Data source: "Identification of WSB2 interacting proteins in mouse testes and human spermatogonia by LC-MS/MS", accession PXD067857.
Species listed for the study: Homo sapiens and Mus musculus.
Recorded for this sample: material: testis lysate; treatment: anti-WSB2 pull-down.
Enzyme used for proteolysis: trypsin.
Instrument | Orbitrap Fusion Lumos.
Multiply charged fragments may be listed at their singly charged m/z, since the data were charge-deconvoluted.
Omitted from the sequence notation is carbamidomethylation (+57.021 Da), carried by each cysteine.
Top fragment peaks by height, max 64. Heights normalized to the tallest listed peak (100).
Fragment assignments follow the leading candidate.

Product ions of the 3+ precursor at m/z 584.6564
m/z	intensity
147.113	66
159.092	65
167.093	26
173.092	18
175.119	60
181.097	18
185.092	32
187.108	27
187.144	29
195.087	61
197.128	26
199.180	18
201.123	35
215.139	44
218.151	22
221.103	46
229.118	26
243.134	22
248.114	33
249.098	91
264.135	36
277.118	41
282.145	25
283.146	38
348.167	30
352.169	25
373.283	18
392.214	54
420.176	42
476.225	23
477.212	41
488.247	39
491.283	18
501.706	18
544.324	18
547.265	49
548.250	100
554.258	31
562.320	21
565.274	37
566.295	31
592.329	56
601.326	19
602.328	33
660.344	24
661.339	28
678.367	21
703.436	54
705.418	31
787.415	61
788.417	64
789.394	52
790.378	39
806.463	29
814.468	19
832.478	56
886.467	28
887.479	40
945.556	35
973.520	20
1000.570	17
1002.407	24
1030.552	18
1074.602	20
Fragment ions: 147.113 y1, 373.283 y3, 187.144 y3(2+), 703.436 y6, 832.478 y7, 945.556 y8, 1074.602 y9, 565.274 b5, 678.367 b6, 814.468 y7-H2O, 248.114 b2-H2O, 249.098 b2-NH3, 348.167 b3-NH3, 476.225 b4-H2O, 477.212 b4-NH3, 547.265 b5-H2O, 548.250 b5-NH3, 660.344 b6-H2O, 661.339 b6-NH3, 789.394 b7-H2O, 790.378 b7-NH3
Suggested sequence: QHVEAIELESKDLLK
Confidence: 0.99
Calculated monoisotopic mass: 1750.9465 Da; Error: +0.5 ppm; Intensity explained: 38%; Order not fixed by the main ion series: Q1-A5, S10-D12